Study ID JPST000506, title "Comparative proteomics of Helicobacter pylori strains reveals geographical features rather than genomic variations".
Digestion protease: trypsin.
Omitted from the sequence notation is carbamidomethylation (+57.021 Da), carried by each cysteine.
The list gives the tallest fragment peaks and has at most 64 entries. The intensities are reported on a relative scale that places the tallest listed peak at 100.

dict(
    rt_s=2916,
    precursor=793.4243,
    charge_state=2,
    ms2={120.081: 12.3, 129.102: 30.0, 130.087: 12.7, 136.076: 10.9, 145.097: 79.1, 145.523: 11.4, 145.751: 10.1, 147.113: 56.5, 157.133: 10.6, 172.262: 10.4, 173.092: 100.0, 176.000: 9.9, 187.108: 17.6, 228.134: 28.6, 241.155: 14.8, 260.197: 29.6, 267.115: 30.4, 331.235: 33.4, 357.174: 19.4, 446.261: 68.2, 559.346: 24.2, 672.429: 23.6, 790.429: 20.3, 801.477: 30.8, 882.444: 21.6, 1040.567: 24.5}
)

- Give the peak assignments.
  147.113: y1
260.197: y2
331.235: y3
446.261: y4
559.346: y5
672.429: y6
801.477: y7
173.092: b2
129.102: y1-H2O
130.087: y1-NH3
1040.567: y9-NH3
145.097: a2
228.134: int(LN)
357.174: int(LNE)

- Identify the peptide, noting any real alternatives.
  TALNEQQEILN[Deamidated]ALK, 0.99

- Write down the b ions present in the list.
  b2.

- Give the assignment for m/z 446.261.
  It is y4 at m/z 446.261: the last 4 residues (NALK), charge 1+.

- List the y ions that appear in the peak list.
  y1, y2, y3, y4, y5, y6 and y7.

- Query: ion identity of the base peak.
  m/z 173.092 is labelled b2, which refers to the first 2 residues (TA), charge 1+.